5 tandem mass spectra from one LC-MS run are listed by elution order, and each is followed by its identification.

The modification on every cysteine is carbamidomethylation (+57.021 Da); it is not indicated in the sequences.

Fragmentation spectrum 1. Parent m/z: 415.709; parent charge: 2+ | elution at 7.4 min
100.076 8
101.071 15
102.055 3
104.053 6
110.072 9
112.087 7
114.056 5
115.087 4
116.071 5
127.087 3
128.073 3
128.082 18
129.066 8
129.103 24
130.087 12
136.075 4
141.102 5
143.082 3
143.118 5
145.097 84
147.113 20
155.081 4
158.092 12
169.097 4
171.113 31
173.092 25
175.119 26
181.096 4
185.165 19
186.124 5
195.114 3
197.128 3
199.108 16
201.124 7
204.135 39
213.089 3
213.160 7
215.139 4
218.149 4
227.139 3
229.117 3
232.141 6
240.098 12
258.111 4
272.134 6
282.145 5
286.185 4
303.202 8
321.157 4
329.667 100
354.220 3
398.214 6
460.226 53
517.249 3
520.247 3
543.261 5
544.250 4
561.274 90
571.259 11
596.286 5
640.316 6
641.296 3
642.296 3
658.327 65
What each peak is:
175.119	y1 +R
460.226	y4 +NGN
561.274	y5 +T
199.108	b2 +TP
158.092	y1-NH3
272.134	y2-NH3
543.261	y5-H2O
544.250	y5-NH3
181.096	b2-H2O
171.113	a2
112.087	Imm-R-NH3
Putative peptide: TPATNGNR
Posterior probability: 0.95
Bond coverage: 4 of 7; Protein match: Kinesin-like protein KIF21A (KIF21A, Q7Z4S6)

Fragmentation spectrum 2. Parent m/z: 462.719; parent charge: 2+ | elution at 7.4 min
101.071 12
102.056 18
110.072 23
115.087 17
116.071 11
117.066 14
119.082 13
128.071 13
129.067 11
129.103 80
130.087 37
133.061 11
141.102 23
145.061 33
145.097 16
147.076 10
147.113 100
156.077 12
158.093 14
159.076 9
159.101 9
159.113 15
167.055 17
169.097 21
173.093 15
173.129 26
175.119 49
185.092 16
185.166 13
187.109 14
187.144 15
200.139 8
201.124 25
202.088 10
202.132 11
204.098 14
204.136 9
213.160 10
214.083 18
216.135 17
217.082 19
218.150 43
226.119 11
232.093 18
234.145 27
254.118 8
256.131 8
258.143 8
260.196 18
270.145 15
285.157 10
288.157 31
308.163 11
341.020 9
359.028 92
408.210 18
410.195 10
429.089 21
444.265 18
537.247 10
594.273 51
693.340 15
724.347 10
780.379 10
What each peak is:
147.113	y1 +K
234.145	y2 +S
408.210	y4 +SS
537.247	y5 +E
594.273	y6 +G
693.340	y7 +V
780.379	y8 +S
145.061	b2 +SG
232.093	b3 +S
129.103	y1-H2O
130.087	y1-NH3
216.135	y2-H2O
410.195	y9-H2O²⁺
214.083	b3-H2O
117.066	a2
204.098	a3
102.056	Imm-E
Putative peptide: SGSVGESSSK
Posterior probability: 0.99
Bond coverage: 7 of 9; Protein match: Keratin, type I cytoskeletal 10 (KRT10, P13645)

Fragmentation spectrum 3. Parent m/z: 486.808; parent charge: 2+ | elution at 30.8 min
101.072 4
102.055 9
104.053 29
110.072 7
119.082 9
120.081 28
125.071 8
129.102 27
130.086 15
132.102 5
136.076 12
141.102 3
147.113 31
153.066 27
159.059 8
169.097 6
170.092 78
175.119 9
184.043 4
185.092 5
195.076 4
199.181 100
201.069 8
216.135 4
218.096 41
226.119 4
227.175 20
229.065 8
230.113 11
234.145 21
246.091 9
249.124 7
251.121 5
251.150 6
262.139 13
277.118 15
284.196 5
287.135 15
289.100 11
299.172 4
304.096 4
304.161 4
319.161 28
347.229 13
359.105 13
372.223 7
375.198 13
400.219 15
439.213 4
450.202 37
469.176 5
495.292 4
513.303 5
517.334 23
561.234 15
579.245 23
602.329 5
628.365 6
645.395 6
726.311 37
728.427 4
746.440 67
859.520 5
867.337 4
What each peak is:
147.113	y1 +K
234.145	y2 +S
347.229	y3 +I
517.334	y5 +GL
645.395	y6 +Q
746.440	y7 +T
859.520	y8 +I
227.175	b2 +LI
513.303	b5 +TQG
129.102	y1-H2O
130.086	y1-NH3
216.135	y2-H2O
628.365	y6-NH3
728.427	y7-H2O
495.292	b5-H2O
199.181	a2
284.196	internal GLI
287.135	internal TQG
299.172	internal QGL
400.219	internal ITQG
101.072	Imm-Q
Putative peptide: LITQGLISK
Posterior probability: 0.99
Bond coverage: 8 of 8; Protein match: OCIA domain-containing protein 1 (OCIAD1, Q9NX40)

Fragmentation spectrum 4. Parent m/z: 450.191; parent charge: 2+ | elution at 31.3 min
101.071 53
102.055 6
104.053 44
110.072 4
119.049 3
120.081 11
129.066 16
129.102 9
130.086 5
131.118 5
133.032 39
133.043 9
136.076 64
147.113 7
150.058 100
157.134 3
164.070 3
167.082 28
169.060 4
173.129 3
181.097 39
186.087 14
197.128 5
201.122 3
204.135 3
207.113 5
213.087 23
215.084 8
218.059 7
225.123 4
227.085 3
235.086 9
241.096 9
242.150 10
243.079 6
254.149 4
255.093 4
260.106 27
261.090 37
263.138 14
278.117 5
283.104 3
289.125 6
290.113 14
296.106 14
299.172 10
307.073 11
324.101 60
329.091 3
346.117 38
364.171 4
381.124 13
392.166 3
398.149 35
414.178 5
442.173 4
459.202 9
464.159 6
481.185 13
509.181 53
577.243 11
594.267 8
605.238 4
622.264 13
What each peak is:
150.058	y1 +M
278.117	y2 +Q
324.101	b2 +YC
381.124	b3 +G
509.181	b4 +Q
622.264	b5 +L
260.106	y2-H2O
261.090	y2-NH3
605.238	b5-NH3
296.106	a2
481.185	a4
594.267	a5
186.087	internal GQ
218.059	internal CG
242.150	internal QL
299.172	internal GQL
346.117	internal CGQ
459.202	internal CGQL
101.071	Imm-Q
104.053	Imm-M
133.043	Imm-C(cam)
136.076	Imm-Y
Putative peptide: YCGQLQM
Posterior probability: 0.95
Bond coverage: 5 of 6; Protein match: Keratin, type I cytoskeletal 9 (KRT9, P35527)

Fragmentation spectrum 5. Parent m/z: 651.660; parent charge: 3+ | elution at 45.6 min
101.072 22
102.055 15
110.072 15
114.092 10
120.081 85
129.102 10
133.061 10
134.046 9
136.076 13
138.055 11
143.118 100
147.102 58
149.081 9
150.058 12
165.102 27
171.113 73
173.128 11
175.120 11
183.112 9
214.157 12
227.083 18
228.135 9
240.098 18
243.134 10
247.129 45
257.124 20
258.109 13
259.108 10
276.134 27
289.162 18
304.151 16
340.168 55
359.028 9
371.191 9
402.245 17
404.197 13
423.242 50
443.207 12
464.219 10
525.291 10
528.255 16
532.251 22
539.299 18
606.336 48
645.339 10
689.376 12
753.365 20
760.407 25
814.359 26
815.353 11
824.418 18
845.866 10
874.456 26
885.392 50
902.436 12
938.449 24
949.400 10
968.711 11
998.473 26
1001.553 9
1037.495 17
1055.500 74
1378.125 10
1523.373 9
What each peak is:
175.120	y1 +R
289.162	y2 +N
402.245	y3 +L
606.336	y5 +GF
753.365	y6 +M[Oxidation]
938.449	y8 +NA
276.134	b2 +FQ
404.197	b3 +Q
532.251	b4 +Q
645.339	b5 +L
902.436	b7 +EQ
689.376	y6-CH4SO
760.407	y7-CH4SO
874.456	y8-CH4SO
259.108	b2-NH3
371.191	internal QLE
101.072	Imm-Q
102.055	Imm-E
120.081	Imm-F
Putative peptide: FQQQLEQLNAM[Oxidation]GFLNR
Posterior probability: 0.90
Bond coverage: 11 of 15

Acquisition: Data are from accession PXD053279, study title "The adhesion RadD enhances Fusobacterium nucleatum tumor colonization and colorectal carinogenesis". Taxon: Homo sapiens. Surface biotinylated F. nucleatum membrane proteins were bound to streptavidin agarose and incubated with HCT116 membrane proteins. Eluates were reduced, alkylated and trypsin digested, then analysed on a Q Exactive HF. Conditions of this sample: strain: HCT116 (prey membrane proteins); material: streptavidin pull-down eluate; genotype: radD deletion F. nucleatum bait; treatment: bait: biotinylated F. nucleatum membrane proteins. The sample was digested using trypsin. Note that the data were acquired on Q Exactive HF with HCD fragmentation.